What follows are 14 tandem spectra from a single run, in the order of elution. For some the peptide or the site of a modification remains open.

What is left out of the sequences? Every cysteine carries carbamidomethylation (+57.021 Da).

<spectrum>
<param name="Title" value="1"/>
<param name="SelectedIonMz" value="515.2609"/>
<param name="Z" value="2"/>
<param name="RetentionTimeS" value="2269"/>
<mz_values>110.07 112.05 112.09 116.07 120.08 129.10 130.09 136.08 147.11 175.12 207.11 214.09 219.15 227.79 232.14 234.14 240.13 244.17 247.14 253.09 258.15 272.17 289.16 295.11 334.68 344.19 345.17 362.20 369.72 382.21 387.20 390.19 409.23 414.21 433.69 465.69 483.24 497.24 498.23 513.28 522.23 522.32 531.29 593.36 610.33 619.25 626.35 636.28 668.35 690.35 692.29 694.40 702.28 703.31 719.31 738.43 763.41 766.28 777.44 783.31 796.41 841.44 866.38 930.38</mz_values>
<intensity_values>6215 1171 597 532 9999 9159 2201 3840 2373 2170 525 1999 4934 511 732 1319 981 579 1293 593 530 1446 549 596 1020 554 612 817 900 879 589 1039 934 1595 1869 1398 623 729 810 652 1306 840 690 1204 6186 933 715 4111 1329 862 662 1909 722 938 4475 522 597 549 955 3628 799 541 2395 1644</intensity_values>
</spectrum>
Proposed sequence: STM[Oxidation]TALHPR
Assignment confidence: fairly confident, 90%
Calculated monoisotopic mass: 1028.5073 Da
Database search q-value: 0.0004
Measured neutral mass: 1028.507 Da
Explained peaks: y1 at 175.12 | y2 at 272.17 | y3 at 409.23 | y4 at 522.32 | y5 at 593.36 | y6 at 694.40 | y7 at 841.44 | y7-CH4SO at 777.44 | imm H at 110.07 | imm R-NH3 at 112.09

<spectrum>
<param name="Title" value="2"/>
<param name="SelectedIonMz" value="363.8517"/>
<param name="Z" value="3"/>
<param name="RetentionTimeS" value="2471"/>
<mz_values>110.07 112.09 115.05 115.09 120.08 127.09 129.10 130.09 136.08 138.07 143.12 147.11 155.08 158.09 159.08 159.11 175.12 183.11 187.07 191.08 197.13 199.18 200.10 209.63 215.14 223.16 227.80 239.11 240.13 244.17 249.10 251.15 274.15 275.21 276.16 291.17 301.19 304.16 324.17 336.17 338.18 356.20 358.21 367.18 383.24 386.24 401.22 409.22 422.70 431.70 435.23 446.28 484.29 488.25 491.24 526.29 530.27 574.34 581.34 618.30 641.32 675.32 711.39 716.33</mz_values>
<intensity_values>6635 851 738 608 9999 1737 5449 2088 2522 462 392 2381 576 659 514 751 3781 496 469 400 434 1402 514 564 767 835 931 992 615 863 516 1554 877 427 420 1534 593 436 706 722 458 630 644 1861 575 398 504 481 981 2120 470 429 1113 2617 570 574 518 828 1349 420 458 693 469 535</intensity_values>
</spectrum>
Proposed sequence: NGVTDLSMPR
Assignment confidence: tentative, 45%
Measured neutral mass: 1088.533 Da
Explained peaks: y1 at 175.12 | y9^2 at 488.25 | y1-NH3 at 158.09 | imm R-NH3 at 112.09

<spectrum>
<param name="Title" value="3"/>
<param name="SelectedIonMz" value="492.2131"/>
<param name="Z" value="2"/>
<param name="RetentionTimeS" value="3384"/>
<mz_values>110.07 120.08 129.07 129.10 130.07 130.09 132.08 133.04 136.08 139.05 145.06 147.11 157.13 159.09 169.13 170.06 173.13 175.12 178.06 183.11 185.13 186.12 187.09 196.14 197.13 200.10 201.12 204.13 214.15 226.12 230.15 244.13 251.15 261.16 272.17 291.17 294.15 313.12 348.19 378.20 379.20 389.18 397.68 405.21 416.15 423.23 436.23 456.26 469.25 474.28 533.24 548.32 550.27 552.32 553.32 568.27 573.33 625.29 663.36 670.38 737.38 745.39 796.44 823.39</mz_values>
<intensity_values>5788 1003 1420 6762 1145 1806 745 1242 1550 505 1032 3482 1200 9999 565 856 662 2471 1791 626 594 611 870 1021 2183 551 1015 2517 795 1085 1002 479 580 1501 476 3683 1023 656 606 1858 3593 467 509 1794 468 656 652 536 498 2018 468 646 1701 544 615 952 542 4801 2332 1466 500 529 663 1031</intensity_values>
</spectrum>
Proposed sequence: DGWGYGSNK
Assignment confidence: confident, 99%
Calculated monoisotopic mass: 982.4145 Da
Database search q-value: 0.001
Measured neutral mass: 982.412 Da
Explained peaks: y1 at 147.11 | y2 at 261.16 | y3 at 348.19 | y4 at 405.21 | y5 at 568.27 | y6 at 625.29 | b4 at 416.15 | y1-H2O at 129.10 | y1-NH3 at 130.09 | y2-NH3 at 244.13 | y7-NH3^2 at 397.68 | a2 at 145.06 | imm Y at 136.08 | imm W at 159.09

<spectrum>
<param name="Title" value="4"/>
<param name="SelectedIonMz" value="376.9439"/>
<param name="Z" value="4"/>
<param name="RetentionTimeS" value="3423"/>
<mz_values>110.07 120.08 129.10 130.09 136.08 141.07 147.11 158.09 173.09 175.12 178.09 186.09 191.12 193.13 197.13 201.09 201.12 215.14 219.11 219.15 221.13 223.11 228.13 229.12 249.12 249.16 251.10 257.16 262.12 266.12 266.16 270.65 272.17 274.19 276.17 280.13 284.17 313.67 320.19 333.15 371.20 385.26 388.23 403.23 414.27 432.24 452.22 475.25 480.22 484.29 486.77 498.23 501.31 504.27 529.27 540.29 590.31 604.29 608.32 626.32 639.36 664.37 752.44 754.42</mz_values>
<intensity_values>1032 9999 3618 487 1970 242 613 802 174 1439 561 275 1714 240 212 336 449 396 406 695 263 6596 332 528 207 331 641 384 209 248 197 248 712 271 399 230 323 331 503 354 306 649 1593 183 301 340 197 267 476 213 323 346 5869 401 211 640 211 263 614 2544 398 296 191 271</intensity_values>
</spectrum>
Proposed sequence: AFNAEAFKPGSTHK
Assignment confidence: confident, 99%
Calculated monoisotopic mass: 1503.7470 Da
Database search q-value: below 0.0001
Measured neutral mass: 1503.746 Da
Explained peaks: y1 at 147.11 | y2 at 284.17 | y5 at 529.27 | y6 at 626.32 | y6^2 at 313.67 | y7 at 754.42 | y9^2 at 486.77 | b2 at 219.11 | b3 at 333.15 | y1-H2O at 129.10 | y1-NH3 at 130.09 | y2-H2O at 266.16 | y6-H2O at 608.32 | a2 at 191.12 | PGSTH internal at 480.22 | imm H at 110.07 | imm F at 120.08

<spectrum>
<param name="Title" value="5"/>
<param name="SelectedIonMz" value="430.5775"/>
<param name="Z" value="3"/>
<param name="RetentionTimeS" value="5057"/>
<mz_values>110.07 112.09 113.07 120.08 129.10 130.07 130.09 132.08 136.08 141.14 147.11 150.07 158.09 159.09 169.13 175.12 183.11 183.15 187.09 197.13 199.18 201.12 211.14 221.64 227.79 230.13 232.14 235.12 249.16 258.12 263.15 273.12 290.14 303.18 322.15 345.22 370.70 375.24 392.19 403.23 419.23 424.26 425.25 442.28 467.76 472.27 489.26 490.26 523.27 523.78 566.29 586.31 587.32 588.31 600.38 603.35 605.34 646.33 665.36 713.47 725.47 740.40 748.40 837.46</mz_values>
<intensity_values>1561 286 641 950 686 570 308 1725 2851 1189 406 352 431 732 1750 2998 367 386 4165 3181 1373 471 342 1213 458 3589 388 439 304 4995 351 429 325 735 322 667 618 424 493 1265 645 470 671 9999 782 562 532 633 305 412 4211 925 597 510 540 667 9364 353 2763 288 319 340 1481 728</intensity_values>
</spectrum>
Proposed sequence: LIEPPHIDSLR
Assignment confidence: confident, 99%
Calculated monoisotopic mass: 1288.7139 Da
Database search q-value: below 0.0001
Measured neutral mass: 1288.711 Da
Explained peaks: y1 at 175.12 | y3 at 375.24 | y4 at 490.26 | y5 at 603.35 | y6 at 740.40 | y6^2 at 370.70 | y7 at 837.46 | y7^2 at 419.23 | y8^2 at 467.76 | y1-NH3 at 158.09 | y9-H2O^2 at 523.27 | a2 at 199.18 | imm H at 110.07 | imm R-NH3 at 112.09

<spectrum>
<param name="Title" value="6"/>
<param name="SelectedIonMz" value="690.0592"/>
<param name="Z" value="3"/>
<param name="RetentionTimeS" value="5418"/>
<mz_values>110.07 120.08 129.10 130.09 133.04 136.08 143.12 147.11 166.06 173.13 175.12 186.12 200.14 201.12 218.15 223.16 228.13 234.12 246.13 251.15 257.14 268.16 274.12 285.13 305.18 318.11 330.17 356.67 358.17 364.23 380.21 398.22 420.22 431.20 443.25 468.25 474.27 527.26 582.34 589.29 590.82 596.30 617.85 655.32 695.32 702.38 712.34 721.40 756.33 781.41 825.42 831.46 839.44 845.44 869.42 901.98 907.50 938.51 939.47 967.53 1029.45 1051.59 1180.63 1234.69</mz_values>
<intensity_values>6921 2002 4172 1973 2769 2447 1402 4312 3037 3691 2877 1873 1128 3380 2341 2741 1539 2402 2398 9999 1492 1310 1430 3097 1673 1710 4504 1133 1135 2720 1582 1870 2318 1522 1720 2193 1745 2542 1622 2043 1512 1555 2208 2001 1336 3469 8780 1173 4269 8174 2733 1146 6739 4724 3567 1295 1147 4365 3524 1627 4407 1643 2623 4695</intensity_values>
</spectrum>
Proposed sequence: LHLSGVNLPGIHQQGIVSAK
Assignment confidence: fairly confident, 90%
Calculated monoisotopic mass: 2067.1589 Da
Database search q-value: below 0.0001
Measured neutral mass: 2067.156 Da
Explained peaks: y1 at 147.11 | y2 at 218.15 | y3 at 305.18 | y9 at 967.53 | y12 at 1234.69 | y12^2 at 617.85 | b2 at 251.15 | b3 at 364.23 | b7 at 721.40 | y1-H2O at 129.10 | y1-NH3 at 130.09 | y2-H2O at 200.14 | y2-NH3 at 201.12 | a2 at 223.16 | LPG internal at 268.16 | SGVN internal at 358.17 | imm H at 110.07
Apparently also in the isolation window: HFIEQGINVCLCQSYAK, charge 3, m/z 689.67; its peaks: b2 at 285.13 | b3 at 398.22 | y4 at 468.25 | b4 at 527.26 | y5 at 596.30 | b5 at 655.32 | b6 at 712.34 | y6 at 756.33 | b7 at 825.42 | y7 at 869.42 | b8 at 939.47 | y8 at 1029.45

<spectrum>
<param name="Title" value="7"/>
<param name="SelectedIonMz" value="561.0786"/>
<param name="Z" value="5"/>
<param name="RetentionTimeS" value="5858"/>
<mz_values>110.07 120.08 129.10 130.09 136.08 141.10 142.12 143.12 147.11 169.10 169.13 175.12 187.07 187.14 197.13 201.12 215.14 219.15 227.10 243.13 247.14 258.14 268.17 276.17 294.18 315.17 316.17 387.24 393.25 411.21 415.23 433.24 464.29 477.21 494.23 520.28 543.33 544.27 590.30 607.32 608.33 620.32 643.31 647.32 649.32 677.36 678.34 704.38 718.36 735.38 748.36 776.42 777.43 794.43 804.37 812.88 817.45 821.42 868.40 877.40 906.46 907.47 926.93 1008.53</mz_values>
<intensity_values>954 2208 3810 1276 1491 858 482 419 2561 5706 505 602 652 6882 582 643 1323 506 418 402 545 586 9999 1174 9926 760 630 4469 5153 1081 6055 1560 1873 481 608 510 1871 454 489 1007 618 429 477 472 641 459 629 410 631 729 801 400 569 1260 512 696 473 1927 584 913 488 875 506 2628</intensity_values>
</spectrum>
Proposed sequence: TIQDHLLQVEESKDQMEKEMLEK
Assignment confidence: fairly confident, 90%
Calculated monoisotopic mass: 2800.3623 Da
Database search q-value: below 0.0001
Measured neutral mass: 2800.357 Da
Explained peaks: y1 at 147.11 | y4 at 520.28 | y5 at 649.32 | y7 at 906.46 | y12^2 at 748.36 | y13^2 at 812.88 | y14^2 at 877.40 | y15^2 at 926.93 | b2 at 215.14 | b18^3 at 718.36 | y1-H2O at 129.10 | y1-NH3 at 130.09 | y2-H2O at 258.14 | y13-NH3^2 at 804.37 | y14-H2O^2 at 868.40 | b2-H2O at 197.13 | a2 at 187.14 | IQDH internal at 494.23 | imm H at 110.07

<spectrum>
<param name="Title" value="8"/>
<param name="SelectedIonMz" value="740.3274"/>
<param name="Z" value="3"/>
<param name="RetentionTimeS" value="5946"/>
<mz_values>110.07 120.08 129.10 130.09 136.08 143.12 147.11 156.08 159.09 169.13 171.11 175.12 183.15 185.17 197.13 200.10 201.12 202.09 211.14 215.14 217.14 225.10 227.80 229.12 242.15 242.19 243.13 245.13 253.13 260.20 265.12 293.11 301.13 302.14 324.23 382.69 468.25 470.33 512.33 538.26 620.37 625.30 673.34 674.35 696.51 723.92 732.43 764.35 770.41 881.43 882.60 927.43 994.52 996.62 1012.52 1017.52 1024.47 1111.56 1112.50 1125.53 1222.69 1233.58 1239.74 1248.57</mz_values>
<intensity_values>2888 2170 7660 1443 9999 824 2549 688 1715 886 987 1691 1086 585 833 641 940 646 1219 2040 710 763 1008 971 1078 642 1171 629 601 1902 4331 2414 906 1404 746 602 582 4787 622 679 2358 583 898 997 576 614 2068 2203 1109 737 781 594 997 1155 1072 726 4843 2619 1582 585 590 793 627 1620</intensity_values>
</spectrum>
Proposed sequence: YELDTWYHSPYPEEYAR
Assignment confidence: fairly confident, 90%
Calculated monoisotopic mass: 2217.9643 Da
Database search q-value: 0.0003
Measured neutral mass: 2217.960 Da
Explained peaks: y1 at 175.12 | y4 at 538.26 | y6 at 764.35 | y6^2 at 382.69 | y7 at 927.43 | y8 at 1024.47 | y10 at 1248.57 | b2 at 293.11 | a2 at 265.12 | imm H at 110.07 | imm Y at 136.08 | imm W at 159.09

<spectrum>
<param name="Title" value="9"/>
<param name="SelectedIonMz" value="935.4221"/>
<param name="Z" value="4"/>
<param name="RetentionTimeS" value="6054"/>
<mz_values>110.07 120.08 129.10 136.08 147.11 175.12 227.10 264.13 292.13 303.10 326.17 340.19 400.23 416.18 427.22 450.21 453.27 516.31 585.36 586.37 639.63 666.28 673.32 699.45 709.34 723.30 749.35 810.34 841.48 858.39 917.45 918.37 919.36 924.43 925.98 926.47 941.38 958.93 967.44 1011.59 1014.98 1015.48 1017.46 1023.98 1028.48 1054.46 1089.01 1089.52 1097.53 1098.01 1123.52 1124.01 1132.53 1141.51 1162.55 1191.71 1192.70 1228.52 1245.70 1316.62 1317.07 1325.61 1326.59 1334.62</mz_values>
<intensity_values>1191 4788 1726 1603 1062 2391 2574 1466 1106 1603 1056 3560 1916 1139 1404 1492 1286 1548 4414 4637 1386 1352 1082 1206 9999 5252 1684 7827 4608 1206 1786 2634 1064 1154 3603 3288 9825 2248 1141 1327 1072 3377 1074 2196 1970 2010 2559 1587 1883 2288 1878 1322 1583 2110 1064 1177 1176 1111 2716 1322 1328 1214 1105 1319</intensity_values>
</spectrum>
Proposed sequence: QAPQVHVDHEVAHGPESDLFSETSSIMSGSEMSGR
Assignment confidence: fairly confident, 90%
Calculated monoisotopic mass: 3737.6686 Da
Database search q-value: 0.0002
Measured neutral mass: 3737.659 Da
Explained peaks: y1 at 175.12 | y4 at 450.21 | y6 at 666.28 | y7 at 723.30 | y8 at 810.34 | y9 at 941.38 | y10 at 1054.46 | y11 at 1141.51 | y12 at 1228.52 | b18^2 at 967.44 | b19^2 at 1023.98 | b20^2 at 1097.53 | b8-NH3 at 858.39 | b10-H2O at 1123.52 | b18-NH3^2 at 958.93 | b19-H2O^2 at 1014.98 | b19-NH3^2 at 1015.48 | b20-NH3^2 at 1089.01 | b21-NH3^2 at 1132.53 | b25-NH3^2 at 1334.62 | PE internal at 227.10 | imm H at 110.07 | imm F at 120.08
Apparently also in the isolation window: GTSYQSPHGIPIDLLDR, charge 2, m/z 934.98; its peaks: y4 at 516.31 | y7 at 841.48 | b10 at 1028.48 | y11 at 1245.70

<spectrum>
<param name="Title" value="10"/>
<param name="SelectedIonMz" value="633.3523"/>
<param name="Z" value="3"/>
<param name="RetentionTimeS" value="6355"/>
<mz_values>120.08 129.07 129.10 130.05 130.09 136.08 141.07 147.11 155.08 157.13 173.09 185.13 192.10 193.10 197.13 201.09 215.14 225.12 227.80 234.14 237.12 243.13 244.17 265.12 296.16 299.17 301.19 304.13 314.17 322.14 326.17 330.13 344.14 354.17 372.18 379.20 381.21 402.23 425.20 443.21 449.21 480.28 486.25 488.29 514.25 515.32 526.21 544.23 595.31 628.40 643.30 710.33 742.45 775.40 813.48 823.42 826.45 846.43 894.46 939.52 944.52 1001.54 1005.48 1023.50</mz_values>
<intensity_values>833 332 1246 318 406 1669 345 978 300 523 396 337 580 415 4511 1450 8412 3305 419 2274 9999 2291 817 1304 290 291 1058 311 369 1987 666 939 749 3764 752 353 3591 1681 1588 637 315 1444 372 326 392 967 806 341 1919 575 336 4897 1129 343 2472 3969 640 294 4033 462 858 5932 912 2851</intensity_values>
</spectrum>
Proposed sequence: VRELEQALLASAEPFPK
Assignment confidence: fairly confident, 90%
Calculated monoisotopic mass: 1897.0309 Da
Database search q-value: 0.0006
Measured neutral mass: 1897.035 Da
Explained peaks: y1 at 147.11 | y2 at 244.17 | y4 at 488.29 | y7 at 775.40 | y8 at 846.43 | b5^2 at 314.17 | b7 at 826.45 | b8 at 939.52 | y1-H2O at 129.10 | y1-NH3 at 130.09 | y7-H2O^2 at 379.20 | b2-NH3^2 at 120.08
Apparently also in the isolation window: ELEALDDVFSK, charge 2, m/z 633.32; its peaks: y2 at 234.14 | b2 at 243.13 | b3 at 372.18 | y3 at 381.21 | b4 at 443.21 | y4 at 480.28 | y5 at 595.31 | y6 at 710.33 | y7 at 823.42 | y8 at 894.46 | y9 at 1023.50

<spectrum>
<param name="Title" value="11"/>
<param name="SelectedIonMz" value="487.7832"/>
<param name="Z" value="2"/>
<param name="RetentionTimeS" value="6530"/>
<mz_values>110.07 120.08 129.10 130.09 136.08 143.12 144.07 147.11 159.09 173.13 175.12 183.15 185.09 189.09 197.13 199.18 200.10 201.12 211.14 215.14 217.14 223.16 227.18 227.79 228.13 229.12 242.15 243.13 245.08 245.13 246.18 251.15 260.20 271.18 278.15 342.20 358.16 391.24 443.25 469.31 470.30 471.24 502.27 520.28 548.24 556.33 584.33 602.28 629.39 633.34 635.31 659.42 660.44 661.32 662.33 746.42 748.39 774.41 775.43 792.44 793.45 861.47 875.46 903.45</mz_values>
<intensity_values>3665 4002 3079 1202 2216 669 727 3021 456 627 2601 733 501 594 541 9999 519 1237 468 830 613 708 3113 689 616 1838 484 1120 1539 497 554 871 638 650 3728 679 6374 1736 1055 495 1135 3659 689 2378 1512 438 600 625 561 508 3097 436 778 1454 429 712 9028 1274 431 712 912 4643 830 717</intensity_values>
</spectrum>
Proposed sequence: ILLDELMK
Assignment confidence: confident, 99%
Calculated monoisotopic mass: 973.5518 Da
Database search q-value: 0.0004
Measured neutral mass: 973.552 Da
Explained peaks: y1 at 147.11 | y2 at 278.15 | y3 at 391.24 | y4 at 520.28 | y5 at 635.31 | y6 at 748.39 | y7 at 861.47 | b2 at 227.18 | b5 at 584.33 | y1-H2O at 129.10 | y1-NH3 at 130.09 | y4-H2O at 502.27 | a2 at 199.18 | a5 at 556.33 | LD-CO internal at 201.12 | EL-CO internal at 215.14 | LM-CO internal at 217.14 | LD internal at 229.12 | EL internal at 243.13 | DE internal at 245.08 | LM internal at 245.13 | LLD internal at 342.20 | LDE internal at 358.16 | LLDE internal at 471.24

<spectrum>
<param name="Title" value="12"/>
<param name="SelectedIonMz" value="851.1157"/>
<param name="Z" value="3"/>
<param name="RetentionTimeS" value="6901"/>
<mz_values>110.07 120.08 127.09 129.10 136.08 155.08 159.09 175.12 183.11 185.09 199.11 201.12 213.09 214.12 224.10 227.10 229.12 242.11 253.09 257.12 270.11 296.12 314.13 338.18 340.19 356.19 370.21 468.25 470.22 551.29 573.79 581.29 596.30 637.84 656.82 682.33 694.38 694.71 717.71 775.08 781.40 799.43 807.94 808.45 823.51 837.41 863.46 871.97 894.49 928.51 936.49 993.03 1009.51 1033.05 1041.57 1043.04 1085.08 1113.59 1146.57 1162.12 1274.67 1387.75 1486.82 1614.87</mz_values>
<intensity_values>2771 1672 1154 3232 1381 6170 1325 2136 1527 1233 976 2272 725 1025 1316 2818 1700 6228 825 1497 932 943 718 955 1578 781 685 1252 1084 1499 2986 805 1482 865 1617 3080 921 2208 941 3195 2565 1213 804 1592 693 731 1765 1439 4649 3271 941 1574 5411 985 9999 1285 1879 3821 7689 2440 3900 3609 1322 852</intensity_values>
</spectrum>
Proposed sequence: LDPGSPELQQVLKHDLVMNVYR
Assignment confidence: confident, 99%
Calculated monoisotopic mass: 2550.3264 Da
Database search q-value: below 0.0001
Measured neutral mass: 2550.325 Da
Explained peaks: y1 at 175.12 | y2 at 338.18 | y4 at 551.29 | y5 at 682.33 | y6 at 781.40 | y7 at 894.49 | y8 at 1009.51 | y9 at 1146.57 | y9^2 at 573.79 | y10 at 1274.67 | y10^2 at 637.84 | y11 at 1387.75 | y11^2 at 694.38 | y12 at 1486.82 | y13 at 1614.87 | y13^2 at 807.94 | y14^2 at 871.97 | y15^2 at 928.51 | y16^2 at 993.03 | y17^2 at 1041.57 | y18^2 at 1085.08 | y19^2 at 1113.59 | y20^2 at 1162.12 | y20^3 at 775.08 | b2 at 229.12 | b5 at 470.22 | y13-NH3^2 at 799.43 | y14-NH3^2 at 863.46 | y17-NH3^2 at 1033.05 | a2 at 201.12 | PG-CO internal at 127.09 | PG internal at 155.08 | SP internal at 185.09 | PE-CO internal at 199.11 | DP internal at 213.09 | NV internal at 214.12 | PGS-H2O internal at 224.10 | PE internal at 227.10 | PGS internal at 242.11 | HD internal at 253.09 | QQ internal at 257.12 | DPG internal at 270.11 | SPE-H2O internal at 296.12 | SPE internal at 314.13 | PEL internal at 340.19 | QQV internal at 356.19 | LQQ internal at 370.21 | PGSPEL internal at 581.29 | PELQQ internal at 596.30 | imm H at 110.07 | imm Y at 136.08

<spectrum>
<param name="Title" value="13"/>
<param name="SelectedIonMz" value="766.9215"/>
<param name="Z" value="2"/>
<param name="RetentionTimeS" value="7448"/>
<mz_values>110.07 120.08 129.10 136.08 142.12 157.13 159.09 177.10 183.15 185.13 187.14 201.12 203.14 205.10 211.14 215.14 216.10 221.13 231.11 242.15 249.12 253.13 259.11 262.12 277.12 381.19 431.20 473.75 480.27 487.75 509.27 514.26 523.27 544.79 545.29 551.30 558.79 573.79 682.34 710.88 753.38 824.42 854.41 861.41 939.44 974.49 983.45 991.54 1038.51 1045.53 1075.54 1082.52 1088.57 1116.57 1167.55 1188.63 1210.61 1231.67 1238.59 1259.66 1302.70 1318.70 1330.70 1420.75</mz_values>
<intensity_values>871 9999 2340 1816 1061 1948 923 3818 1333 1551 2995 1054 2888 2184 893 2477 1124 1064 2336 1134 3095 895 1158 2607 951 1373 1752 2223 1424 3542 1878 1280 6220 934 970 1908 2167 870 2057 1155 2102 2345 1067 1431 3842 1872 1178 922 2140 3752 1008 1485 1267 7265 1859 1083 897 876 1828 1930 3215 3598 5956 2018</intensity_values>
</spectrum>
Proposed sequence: LTPTEVRDYLAAIA
Assignment confidence: fairly confident, 90%
Calculated monoisotopic mass: 1531.8246 Da
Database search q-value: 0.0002
Measured neutral mass: 1531.828 Da
Explained peaks: y2 at 203.14 | y12 at 1318.70 | b2 at 215.14 | b9 at 1075.54 | b10 at 1188.63 | b11 at 1259.66 | b12 at 1330.70 | y2-H2O at 185.13 | a2 at 187.14 | a11 at 1231.67 | a12 at 1302.70 | imm Y at 136.08

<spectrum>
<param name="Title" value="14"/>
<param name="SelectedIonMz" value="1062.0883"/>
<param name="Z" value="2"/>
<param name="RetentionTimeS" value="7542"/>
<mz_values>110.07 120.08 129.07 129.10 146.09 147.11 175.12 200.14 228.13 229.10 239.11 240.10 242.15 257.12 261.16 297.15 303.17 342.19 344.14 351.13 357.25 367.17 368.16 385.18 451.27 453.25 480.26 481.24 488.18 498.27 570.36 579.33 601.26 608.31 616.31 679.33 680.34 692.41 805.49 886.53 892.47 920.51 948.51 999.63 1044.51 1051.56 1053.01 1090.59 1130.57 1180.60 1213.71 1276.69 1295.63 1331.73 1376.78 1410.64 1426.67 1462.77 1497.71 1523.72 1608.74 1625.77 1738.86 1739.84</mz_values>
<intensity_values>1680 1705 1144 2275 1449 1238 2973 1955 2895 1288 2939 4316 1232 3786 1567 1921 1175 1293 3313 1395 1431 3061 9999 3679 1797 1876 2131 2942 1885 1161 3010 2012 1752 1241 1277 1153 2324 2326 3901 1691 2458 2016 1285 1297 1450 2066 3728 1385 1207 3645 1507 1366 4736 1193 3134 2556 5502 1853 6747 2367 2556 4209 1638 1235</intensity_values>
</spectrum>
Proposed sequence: NLSFATIYDVLSTKPVLNK
Assignment confidence: fairly confident, 90%
Calculated monoisotopic mass: 2122.1674 Da
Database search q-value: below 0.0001
Measured neutral mass: 2122.162 Da
Explained peaks: y1 at 147.11 | y2 at 261.16 | y5 at 570.36 | y8 at 886.53 | y11 at 1213.71 | y12 at 1376.78 | b2 at 228.13 | y1-H2O at 129.10 | b3-H2O at 297.15 | b6-H2O at 616.31 | a2 at 200.14 | imm F at 120.08
Apparently also in the isolation window: QQQIQAMDEMDILQYIR, charge 2, m/z 1062.01; its peaks: y1 at 175.12 | b2 at 257.12 | b3 at 385.18 | y3 at 451.27 | b4 at 498.27 | y4 at 579.33 | y5 at 692.41 | y6 at 805.49 | y8 at 1051.56 | y9 at 1180.60 | y10 at 1295.63 | y11 at 1426.67 | y12 at 1497.71 | y13 at 1625.77 | y14 at 1738.86

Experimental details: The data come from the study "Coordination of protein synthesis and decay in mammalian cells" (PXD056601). The origin of the sample is Mus musculus. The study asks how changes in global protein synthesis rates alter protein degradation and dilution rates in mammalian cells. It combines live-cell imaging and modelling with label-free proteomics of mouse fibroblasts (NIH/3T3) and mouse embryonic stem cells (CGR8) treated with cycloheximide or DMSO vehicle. Enzymatic digestion was performed using trypsin. The instrument in this experiment was Orbitrap Exploris 480; ions were fragmented by HCD.